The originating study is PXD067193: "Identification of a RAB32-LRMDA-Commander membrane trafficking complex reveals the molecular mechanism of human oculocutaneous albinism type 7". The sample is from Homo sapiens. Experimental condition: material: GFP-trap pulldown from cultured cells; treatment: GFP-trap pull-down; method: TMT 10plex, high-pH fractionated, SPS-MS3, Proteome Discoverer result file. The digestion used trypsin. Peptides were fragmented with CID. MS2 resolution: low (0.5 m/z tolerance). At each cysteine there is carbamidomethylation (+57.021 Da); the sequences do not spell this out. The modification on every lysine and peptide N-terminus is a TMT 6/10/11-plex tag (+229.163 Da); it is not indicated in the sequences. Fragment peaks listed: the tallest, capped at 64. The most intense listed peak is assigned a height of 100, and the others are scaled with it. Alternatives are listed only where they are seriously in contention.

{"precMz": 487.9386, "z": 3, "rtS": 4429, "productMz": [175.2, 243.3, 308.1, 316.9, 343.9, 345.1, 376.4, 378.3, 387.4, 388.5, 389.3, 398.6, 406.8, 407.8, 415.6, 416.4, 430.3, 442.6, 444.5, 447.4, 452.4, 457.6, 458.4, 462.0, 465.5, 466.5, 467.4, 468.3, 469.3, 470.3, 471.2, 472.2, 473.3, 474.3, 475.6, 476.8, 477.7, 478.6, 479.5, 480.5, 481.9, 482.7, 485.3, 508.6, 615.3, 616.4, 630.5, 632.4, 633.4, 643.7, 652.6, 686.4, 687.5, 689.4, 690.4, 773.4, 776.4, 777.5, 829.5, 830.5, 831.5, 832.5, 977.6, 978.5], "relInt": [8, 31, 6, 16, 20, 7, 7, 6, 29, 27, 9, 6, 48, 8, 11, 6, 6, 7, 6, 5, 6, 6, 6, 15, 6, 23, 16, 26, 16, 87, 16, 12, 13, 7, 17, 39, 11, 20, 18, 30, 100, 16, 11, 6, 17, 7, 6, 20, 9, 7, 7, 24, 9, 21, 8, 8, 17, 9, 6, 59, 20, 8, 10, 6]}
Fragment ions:
* 632.4 = y3 +QQK
* 316.9 = y3++
* 689.4 = y4 +G
* 776.4 = y5 +S
* 615.3 = b3 +EQQ
* 686.4 = b4 +A
* 343.9 = b4++
* 773.4 = b5 +S
* 387.4 = b5++
* 830.5 = b6 +G
* 829.5 = y6-H2O
* 470.3 = b2-NH3
* 378.3 = b5-H2O++
* 406.8 = b6-H2O++
* 481.9 = prec-H2O+++
* 471.2 = b2-NH3 isotope
* 616.4 = b3 isotope
* 633.4 = y3 isotope
* 687.5 = b4 isotope
* 690.4 = y4 isotope
* 777.5 = y5 isotope
* 831.5 = b6 isotope
What it could be:
1. EQQASGQQK - 80%
Precursor neutral mass: 1460.794 Da